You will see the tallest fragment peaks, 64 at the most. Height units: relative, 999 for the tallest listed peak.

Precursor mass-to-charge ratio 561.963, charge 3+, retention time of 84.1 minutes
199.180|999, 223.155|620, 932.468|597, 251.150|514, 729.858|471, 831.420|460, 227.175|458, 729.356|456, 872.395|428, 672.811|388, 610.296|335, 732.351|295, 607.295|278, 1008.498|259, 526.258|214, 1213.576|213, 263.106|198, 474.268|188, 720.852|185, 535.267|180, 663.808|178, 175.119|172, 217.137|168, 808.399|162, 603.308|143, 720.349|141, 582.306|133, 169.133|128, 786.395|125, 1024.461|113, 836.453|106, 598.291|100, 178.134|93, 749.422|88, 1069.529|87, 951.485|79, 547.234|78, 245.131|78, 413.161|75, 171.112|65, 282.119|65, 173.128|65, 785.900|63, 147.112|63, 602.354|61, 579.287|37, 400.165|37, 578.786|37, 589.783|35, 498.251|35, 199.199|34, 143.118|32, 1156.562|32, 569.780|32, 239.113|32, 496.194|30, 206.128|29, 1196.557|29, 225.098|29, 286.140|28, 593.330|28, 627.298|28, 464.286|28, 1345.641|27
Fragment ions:
m/z 175.119: y1 +R
m/z 474.268: y4 +GIE
m/z 603.308: y5 +E
m/z 732.351: y6 +E
m/z 831.420: y7 +V
m/z 932.468: y8 +T
m/z 1069.529: y9 +H
m/z 535.267: y9^2+
m/z 1156.562: y10 +S
m/z 578.786: y10^2+
m/z 1213.576: y11 +G
m/z 607.295: y11^2+
m/z 672.811: y12^2+ +M
m/z 729.356: y13^2+ +I
m/z 785.900: y14^2+ +I
m/z 227.175: b2 +II
m/z 526.258: y9-H2O^2+
m/z 569.780: y10-H2O^2+
m/z 1196.557: y11-NH3
m/z 598.291: y11-H2O^2+
m/z 663.808: y12-H2O^2+
m/z 720.349: y13-H2O^2+
m/z 720.852: y13-NH3^2+
m/z 199.180: a2
m/z 143.118: int(GI-CO)
m/z 171.112: int(GI)
m/z 217.137: int(IM-CO)
m/z 225.098: int(SH)
m/z 239.113: int(HT)
m/z 245.131: int(IM)
m/z 282.119: int(GSH)
m/z 413.161: int(MGSH)
m/z 579.287: y10^2+ isotope
m/z 729.858: y13^2+ isotope
Hits:
* IIIMGSHTVEEGIER [secure]
Mods: none
Monoisotopic mass: 1682.8662 Da
Share of listed intensity explained: 64%
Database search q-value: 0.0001
From protein: Acyl-[acyl-carrier-protein]--UDP-N-acetylglucosamine O-acyltransferase (B9G79_11360, A0A1Z3N9H5)
Residues: 222-236
Observed mass: 1682.867 Da
Order not shown by the fragments: G12-E14

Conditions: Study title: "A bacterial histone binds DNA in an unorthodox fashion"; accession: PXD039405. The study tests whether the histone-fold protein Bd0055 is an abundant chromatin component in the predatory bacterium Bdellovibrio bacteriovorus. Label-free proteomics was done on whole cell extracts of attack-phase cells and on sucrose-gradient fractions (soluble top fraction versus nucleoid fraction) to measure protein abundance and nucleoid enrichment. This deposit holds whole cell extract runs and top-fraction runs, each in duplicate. The sample: organism: Bdellovibrio bacteriovorus; material: cells; extract: whole cell extract; method: Q Exactive, HCD, 120 min gradient. Digest: trypsin. Fragmentation technique: HCD.